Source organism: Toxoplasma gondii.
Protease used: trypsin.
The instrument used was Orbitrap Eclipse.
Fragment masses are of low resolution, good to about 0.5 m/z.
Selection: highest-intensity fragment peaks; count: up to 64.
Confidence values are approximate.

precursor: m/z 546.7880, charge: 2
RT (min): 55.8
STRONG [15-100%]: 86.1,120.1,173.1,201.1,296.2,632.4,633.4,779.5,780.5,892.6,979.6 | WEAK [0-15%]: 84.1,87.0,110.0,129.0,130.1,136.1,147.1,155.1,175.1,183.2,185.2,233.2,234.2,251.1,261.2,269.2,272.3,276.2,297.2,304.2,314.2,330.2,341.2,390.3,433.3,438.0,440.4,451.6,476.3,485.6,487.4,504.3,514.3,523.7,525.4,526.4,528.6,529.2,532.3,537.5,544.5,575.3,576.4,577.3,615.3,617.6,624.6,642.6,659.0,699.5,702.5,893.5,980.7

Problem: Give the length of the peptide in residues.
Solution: Peptide length = 10 residues.

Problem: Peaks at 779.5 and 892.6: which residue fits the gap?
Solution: The peaks are 113.1 apart, matching leucine or isoleucine (L/I) with residue mass 113.1.

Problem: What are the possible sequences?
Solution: LSLFGAAEER
Posterior probability: 99%
Competing matches: none

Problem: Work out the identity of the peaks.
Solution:
mz,ion
120.1,immonium F
173.1,a2
175.1,y1
183.2,b2-H2O
201.1,b2
296.2,b3-H2O
304.2,y2
314.2,b3
390.3,y7²⁺
433.3,y3
504.3,y4
575.3,y5
615.3,y6-NH3
632.4,y6
633.4,y6 iso1
779.5,y7
780.5,y7 iso1
892.6,y8
893.5,y8 iso1
979.6,y9
980.7,y9 iso1

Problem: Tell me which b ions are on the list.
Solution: b2 and b3.

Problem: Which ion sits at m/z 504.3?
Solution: The ion y4 accounts for m/z 504.3: the last 4 residues (AEER), charge 1+.

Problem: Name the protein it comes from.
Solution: Uncharacterized protein (TGME49_295650, A0A125YFC5), residues 411 to 420.

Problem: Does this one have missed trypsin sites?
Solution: No, none.